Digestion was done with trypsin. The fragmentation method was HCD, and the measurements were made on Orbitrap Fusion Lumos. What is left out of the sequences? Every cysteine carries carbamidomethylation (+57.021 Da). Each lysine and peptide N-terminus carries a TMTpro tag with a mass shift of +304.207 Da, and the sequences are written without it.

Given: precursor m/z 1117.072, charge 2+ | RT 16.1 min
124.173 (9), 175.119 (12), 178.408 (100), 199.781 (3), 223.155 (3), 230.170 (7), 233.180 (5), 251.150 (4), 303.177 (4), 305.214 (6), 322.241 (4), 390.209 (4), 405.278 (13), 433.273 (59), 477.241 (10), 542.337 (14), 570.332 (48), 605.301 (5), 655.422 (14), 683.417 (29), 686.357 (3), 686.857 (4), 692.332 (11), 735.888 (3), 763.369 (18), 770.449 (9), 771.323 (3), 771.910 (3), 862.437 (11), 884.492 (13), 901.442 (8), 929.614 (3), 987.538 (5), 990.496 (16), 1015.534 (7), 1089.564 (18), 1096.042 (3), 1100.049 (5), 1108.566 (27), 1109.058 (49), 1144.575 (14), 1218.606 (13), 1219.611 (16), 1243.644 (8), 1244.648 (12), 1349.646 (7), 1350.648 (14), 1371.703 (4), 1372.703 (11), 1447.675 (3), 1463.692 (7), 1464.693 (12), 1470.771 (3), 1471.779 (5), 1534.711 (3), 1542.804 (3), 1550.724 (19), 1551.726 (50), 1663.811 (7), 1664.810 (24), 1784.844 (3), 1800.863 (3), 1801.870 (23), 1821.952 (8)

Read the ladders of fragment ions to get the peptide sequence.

Since the precursor at m/z 1117.072 has charge 2+, its neutral mass is 2232.129 Da.

The y ions, taken from the C-terminus, build up from water plus a proton (19.018):
y1 175.119: +156.101 = R
y2 303.177: +128.058 = Q
y3 390.209: +87.032 = S
y4 477.241: +87.032 = S
y5 605.301: +128.060 = Q
y6 692.332: +87.031 = S
y7 763.369: +71.037 = A
y8 862.437: +99.068 = V
y9 990.496: +128.059 = Q
y10 1089.564: +99.068 = V
y11 1218.606: +129.042 = E
y12 1349.646: +131.040 = M
y13 1463.692: +114.046 = N
y14 1550.724: +87.032 = S
y15 1663.811: +113.087 = L/I
y16 1800.863: +137.052 = H
How far from the last y ion to MH+? 432.27 = Q with the terminal +304.21

b ions, from the N-terminus, starting at a proton (1.007):
b1 433.273: +432.266 = Q with the terminal +304.21
b2 570.332: +137.059 = H
b3 683.417: +113.085 = L/I
b4 770.449: +87.032 = S
b5 884.492: +114.043 = N
b6 1015.534: +131.042 = M
b7 1144.575: +129.041 = E
b8 1243.644: +99.069 = V
b9 1371.703: +128.059 = Q
b10 1470.771: +99.068 = V

It matches QHLSNMEVQVASQSSQR, which is 2232.124 Da by calculation. The ladders do not distinguish L from I.

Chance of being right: 0.99
Identified fragments: y1 (175.12), internal-HL-CO (223.16), internal-HL (251.15), y2 (303.18), whole tag (305.21), y3 (390.21), a1 (405.28), b1 (433.27), y4 (477.24), a2 (542.34), b2 (570.33), y5 (605.30), a3 (655.42), b3 (683.42), b9++ (686.36), b9++ iso1 (686.86), y6 (692.33), b10++ (735.89), y7 (763.37), b4 (770.45), y8 (862.44), b5 (884.49), a6 (987.54), y9 (990.50), b6 (1015.53), y10 (1089.56), parent-NH3++ (1108.57), parent-NH3++ iso1 (1109.06), b7 (1144.58), y11 (1218.61), y11 iso1 (1219.61), b8 (1243.64), y12 (1349.65), b9 (1371.70), y13 (1463.69), b10 (1470.77), b10 iso1 (1471.78), y14 (1550.72), y15 (1663.81), y16 (1800.86)